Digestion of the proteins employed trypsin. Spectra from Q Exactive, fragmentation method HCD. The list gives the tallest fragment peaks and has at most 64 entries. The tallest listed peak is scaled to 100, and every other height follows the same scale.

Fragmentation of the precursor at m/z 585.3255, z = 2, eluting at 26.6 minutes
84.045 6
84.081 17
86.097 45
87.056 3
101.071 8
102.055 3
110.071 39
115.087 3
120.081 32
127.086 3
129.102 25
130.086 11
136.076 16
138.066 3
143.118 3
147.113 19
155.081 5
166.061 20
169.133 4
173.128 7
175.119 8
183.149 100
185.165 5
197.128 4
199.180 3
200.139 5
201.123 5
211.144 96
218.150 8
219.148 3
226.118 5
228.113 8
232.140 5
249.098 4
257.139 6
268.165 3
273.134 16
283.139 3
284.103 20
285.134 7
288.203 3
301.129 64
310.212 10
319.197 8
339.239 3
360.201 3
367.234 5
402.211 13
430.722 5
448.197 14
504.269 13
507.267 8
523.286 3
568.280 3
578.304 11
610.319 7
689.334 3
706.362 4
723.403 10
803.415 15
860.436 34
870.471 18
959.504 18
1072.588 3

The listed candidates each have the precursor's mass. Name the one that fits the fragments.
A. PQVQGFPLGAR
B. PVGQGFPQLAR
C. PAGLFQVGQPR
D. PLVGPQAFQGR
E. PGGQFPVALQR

D, that is, PLVGPQAFQGR.

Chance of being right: 99%
Peak annotations: y1 +R at 175.12; y2 +G at 232.14; y3 +Q at 360.20; y4 +F at 507.27; y5 +A at 578.30; y6 +Q at 706.36; y7 +P at 803.42; y7++ at 402.21; y8 +G at 860.44; y8++ at 430.72; y9 +V at 959.50; y10 +L at 1072.59; b2 +PL at 211.14; b3 +V at 310.21; b4 +G at 367.23; y6-NH3 at 689.33; a2 at 183.15; a4 at 339.24; internal GP-CO at 127.09; internal GP at 155.08; internal PQ at 226.12; internal GPQ at 283.14; immonium Q-NH3 at 84.05; immonium L/I at 86.10; immonium Q at 101.07; immonium F at 120.08